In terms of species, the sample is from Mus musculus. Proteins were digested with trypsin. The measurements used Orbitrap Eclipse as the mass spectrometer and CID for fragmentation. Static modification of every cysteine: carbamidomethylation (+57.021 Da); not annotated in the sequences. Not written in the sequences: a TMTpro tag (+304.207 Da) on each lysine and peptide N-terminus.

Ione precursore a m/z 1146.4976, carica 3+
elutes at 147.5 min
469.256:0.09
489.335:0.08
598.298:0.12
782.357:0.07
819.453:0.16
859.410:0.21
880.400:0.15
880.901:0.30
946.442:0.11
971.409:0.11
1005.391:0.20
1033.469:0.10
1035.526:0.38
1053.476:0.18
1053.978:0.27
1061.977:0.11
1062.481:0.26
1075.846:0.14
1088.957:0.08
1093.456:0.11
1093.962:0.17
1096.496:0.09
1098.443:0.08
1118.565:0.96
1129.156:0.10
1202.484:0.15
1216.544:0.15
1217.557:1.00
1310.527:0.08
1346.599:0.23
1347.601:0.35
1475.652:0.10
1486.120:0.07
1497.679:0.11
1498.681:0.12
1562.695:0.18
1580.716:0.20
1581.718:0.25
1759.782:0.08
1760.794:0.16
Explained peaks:
y3 469.256
y4 598.298
y7 859.410
y8 946.442
y9 1033.469
y11 1217.557
y12 1346.599
y16 1759.782
y16++ 880.400
b2 489.335
b6 819.453
b8 1035.526
b9 1216.544
b12 1497.679
y20-H3PO4++ 1062.481
b9-H3PO4 1118.565
b13-H3PO4 1580.716
y16++ isotope 880.901
y12 isotope 1347.601
b12 isotope 1498.681
b13-H3PO4 isotope 1581.718
Proposed peptide: AIGSGESET[Phospho]PPST[Phospho]PTSQEPSSSGGFEFFR - 70%; else AIGSGESET[Phospho]PPS[Phospho]TPTSQEPSSSGGFEFFR - 10%; else AIGSGES[Phospho]ETPPST[Phospho]PTSQEPSSSGGFEFFR - 5%
The site of the modification is ambiguous.
Species: Mus musculus